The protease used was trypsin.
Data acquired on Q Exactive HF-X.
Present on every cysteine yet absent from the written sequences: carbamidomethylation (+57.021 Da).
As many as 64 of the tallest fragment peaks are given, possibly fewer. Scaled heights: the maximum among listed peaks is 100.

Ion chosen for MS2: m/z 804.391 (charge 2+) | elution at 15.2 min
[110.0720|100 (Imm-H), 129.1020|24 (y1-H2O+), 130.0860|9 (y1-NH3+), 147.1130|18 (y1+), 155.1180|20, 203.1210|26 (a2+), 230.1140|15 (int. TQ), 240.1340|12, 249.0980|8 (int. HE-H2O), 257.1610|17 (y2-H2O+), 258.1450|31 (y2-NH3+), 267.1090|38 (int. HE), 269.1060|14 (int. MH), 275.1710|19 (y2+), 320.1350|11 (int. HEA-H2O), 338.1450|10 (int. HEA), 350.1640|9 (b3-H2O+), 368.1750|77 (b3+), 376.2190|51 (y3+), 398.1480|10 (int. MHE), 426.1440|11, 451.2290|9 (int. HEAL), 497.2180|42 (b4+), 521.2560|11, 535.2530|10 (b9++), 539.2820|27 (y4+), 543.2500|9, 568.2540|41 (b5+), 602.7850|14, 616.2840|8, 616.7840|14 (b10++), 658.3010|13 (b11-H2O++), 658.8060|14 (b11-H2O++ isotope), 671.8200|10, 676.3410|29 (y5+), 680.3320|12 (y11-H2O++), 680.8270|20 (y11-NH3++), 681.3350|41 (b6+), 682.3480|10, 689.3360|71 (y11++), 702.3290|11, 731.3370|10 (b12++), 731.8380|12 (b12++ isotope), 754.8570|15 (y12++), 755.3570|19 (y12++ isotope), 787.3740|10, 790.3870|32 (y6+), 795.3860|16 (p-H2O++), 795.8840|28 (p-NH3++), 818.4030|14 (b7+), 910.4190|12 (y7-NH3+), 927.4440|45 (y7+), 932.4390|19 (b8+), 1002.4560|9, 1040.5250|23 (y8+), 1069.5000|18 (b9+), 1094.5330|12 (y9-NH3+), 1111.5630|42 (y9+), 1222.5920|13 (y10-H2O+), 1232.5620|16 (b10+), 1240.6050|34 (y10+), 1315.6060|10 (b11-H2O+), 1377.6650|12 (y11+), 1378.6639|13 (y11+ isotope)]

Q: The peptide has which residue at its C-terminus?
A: K (lysine).

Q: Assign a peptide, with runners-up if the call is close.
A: VMHEALHNHYTQK (confident, 99%)

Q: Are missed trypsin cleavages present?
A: No missed sites.